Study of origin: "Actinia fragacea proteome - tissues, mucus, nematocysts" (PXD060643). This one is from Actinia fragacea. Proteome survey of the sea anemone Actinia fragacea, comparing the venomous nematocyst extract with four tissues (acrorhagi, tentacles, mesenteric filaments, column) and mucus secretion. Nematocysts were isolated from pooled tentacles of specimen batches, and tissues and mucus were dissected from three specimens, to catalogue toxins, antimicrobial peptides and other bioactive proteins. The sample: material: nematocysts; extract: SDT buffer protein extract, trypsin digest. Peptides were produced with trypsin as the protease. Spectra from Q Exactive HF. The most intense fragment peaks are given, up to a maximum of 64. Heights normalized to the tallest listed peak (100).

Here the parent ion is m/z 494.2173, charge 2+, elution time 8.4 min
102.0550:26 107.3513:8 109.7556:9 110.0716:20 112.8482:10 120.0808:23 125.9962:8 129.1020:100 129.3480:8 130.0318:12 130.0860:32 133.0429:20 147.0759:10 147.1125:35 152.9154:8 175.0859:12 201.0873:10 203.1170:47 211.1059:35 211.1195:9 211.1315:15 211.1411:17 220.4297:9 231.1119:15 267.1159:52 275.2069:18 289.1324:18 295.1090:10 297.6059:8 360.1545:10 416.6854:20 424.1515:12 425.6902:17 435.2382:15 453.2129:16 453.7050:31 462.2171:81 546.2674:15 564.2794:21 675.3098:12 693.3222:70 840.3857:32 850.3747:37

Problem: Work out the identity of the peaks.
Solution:
mz,ion
102.0550,imm(E)
120.0808,imm(F)
129.1020,y1-H2O
130.0860,y1-NH3
133.0429,imm(C(cam))
147.1125,y1
231.1119,b2-CH4SO
267.1159,a2
275.2069,y2
295.1090,b2
360.1545,b3-CH4SO
424.1515,b3
435.2382,y3
462.2171,precursor-CH4SO(2+)
546.2674,y4-H2O
564.2794,y4
675.3098,y5-H2O
693.3222,y5
840.3857,y6

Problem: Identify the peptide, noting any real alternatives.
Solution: M(+15.99)FEEC(+57.02)KK
Probability correct: 99%
Runners-up: n/a

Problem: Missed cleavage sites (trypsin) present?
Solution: Uncut after K6; total 1.